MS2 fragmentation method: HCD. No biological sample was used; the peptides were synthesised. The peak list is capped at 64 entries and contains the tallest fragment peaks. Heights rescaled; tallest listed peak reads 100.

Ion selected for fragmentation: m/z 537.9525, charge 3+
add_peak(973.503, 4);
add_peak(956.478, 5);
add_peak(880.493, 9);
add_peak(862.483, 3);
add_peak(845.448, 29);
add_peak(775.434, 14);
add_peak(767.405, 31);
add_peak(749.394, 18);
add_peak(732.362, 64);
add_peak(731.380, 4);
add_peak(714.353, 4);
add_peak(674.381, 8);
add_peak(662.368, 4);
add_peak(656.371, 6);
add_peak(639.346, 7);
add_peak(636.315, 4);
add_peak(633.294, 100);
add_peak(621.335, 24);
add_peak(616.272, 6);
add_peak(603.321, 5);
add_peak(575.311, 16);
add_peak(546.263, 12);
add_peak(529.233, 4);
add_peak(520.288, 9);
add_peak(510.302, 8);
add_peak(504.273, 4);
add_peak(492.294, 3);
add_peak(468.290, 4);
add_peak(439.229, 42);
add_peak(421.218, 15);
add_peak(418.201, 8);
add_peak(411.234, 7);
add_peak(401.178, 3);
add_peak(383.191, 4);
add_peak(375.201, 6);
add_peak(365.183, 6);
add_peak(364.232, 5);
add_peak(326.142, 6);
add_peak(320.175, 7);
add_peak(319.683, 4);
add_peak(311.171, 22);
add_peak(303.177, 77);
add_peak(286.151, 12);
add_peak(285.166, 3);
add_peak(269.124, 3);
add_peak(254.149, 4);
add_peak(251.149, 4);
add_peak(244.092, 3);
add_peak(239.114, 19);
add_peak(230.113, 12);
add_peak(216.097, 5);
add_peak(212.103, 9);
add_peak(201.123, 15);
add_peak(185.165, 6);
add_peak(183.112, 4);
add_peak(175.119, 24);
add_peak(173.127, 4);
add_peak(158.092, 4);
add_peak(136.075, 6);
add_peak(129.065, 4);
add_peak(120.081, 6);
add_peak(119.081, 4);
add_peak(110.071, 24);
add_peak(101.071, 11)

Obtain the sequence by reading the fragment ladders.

With a charge of 3+, the precursor at m/z 537.9525 amounts to 1610.836 Da as a neutral molecule.

y ions: C-terminus first, starting mass water plus a proton (19.018):
y1 175.119: +156.101 = R
y2 303.177: +128.058 = Q
y3 418.201: +115.024 = D
y4 546.263: +128.062 = Q
y5 633.294: +87.031 = S
y6 732.362: +99.068 = V
y7 845.448: +113.086 = L/I
y8 973.503: +128.055 = Q
Step from the last y ion to MH+: 638.34 = a stretch of undetermined residues

b series, N-terminal end first, starting from the mass of a proton (1.007):
b2 239.114: +238.107 = tentatively H + T, order unknown
b3 326.142: +87.028 = S
b4 439.229: +113.087 = L/I
b6 639.346: +200.117 = tentatively L/I + S, or T + V, order unknown
b7 767.405: +128.059 = Q
b8 880.493: +113.088 = L/I

From these steps alone: {238.107}SL{200.117}QLVSQDQR. Mass does not tell L from I, so L stands for either.

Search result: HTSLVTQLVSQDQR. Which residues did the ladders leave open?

238.107 = HT (calculated 238.107)
200.117 = VT (calculated 200.116)
Peptide mass: 1610.838 Da (calculated).

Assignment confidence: 99%
Peak labels: y5 (633.294) | y2 (303.177) | y6 (732.362) | b4 (439.229) | b7 (767.405) | y7 (845.448) | y1 (175.119) | b6-18 (621.335) | immonium H (110.071) | b6-18(2+) (311.171) | b2 (239.114) | b7-18 (749.394) | b4-18 (421.218) | int. SL (201.123) | int. TQ (230.113) | y4 (546.263) | y2-17 (286.151) | immonium Q (101.071) | b8 (880.493) | b5-18 (520.288) | int. TQ-18 (212.103) | y3 (418.201) | b6(2+) (320.175) | b6 (639.346) | a4 (411.234) | b7-18(2+) (375.201) | y5-17 (616.272) | b3 (326.142) | int. SQ (216.097) | y8-17 (956.478) | int. SL-28 (173.127) | y4-17 (529.233) | y6-18 (714.353) | y8 (973.503) | y1-17 (158.092) | int. SL-18 (183.112) | b8-18 (862.483) | int. QD (244.092) | y3-17 (401.178) | y2-18 (285.166)